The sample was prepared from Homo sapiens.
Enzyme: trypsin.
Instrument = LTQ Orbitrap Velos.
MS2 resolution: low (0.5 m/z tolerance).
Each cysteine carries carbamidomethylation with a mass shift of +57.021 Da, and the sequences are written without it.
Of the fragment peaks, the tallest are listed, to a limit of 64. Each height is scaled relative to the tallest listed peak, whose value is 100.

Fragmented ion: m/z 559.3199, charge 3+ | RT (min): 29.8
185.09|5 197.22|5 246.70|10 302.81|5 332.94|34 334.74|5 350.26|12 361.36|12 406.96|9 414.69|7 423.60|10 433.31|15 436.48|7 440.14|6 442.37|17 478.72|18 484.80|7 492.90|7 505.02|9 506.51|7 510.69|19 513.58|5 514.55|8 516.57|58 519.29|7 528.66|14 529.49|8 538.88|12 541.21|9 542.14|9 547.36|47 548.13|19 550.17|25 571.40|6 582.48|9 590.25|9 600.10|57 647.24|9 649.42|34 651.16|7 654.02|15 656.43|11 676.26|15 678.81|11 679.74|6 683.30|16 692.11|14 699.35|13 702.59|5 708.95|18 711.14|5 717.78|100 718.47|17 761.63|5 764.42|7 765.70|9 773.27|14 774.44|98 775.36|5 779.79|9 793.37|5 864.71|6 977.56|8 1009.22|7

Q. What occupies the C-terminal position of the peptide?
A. Lysine, K.

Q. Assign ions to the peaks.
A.
y(3): 440.14
y(5): 699.35
y(5)++: 350.26
y(7)++: 442.37
y(11)++: 649.42
y(12)++: 717.78
y(13)++: 774.44
y(13)+++: 516.57
b(6)++: 332.94
b(7): 793.37
b(9): 977.56
b(10)++: 538.88
b(5)-H2O or y(9)-H2O++: 547.36
y(10)++ or y(4): 600.10
b(13)++ or y(13)-H2O++: 765.70

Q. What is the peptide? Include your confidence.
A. KLHVSVEALVCHRK
Probability correct: 0.99
Lower-ranked matches: -